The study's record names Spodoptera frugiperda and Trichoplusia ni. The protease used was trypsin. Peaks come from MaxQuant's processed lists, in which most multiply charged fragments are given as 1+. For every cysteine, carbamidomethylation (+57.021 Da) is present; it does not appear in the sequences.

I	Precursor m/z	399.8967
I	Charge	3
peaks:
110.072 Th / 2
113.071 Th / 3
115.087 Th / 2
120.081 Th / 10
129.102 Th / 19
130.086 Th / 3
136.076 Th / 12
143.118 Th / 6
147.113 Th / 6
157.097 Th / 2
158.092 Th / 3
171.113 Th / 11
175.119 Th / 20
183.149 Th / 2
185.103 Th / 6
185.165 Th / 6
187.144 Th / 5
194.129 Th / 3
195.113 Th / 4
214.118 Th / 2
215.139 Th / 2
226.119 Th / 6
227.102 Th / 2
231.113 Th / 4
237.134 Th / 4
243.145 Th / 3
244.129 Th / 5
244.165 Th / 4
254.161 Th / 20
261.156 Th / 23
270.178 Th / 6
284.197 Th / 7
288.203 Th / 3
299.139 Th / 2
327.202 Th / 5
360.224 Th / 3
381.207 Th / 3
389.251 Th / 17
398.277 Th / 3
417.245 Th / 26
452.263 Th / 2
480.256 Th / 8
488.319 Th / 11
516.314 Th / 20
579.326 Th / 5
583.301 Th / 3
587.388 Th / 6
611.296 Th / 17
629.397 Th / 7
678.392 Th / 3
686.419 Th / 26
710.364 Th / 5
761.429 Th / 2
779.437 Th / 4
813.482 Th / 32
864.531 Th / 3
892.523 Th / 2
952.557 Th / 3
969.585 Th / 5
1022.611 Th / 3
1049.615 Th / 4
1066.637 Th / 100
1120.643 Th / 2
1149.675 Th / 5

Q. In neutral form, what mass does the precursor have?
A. It is 1196.668 Da, since (m/z − 1.00728) × 3 gives that value.

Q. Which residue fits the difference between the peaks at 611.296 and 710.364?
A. The gap comes to 99.068. The residue that fits is valine (V), residue mass 99.068.

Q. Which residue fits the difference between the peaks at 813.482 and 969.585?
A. The gap is 156.103, which matches arginine (R), residue mass 156.101.

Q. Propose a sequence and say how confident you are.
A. MPRPEVVTIR 99%

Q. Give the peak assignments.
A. y1-NH3+ = 158.092, y1+ = 175.119, internal TI-CO = 187.144, internal TI = 215.139, internal PE = 227.102, internal PR = 254.161, y2+ = 288.203, y3+ = 389.251, internal PRPE = 480.256, y4+ = 488.319, internal PRPEV = 579.326, a5+ = 583.301, y5+ = 587.388, b5+ = 611.296, internal PRPEVV = 678.392, b6+ = 710.364, y7+ = 813.482, y8-NH3+ = 952.557, y8+ = 969.585, y9-NH3+ = 1049.615, y9+ = 1066.637

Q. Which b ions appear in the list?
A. b5 and b6.

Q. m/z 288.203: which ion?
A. m/z 288.203 is y2+: the last 2 residues (IR), charge 1+.

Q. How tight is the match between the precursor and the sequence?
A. Expected m/z 399.8973; deviation -1.4 ppm.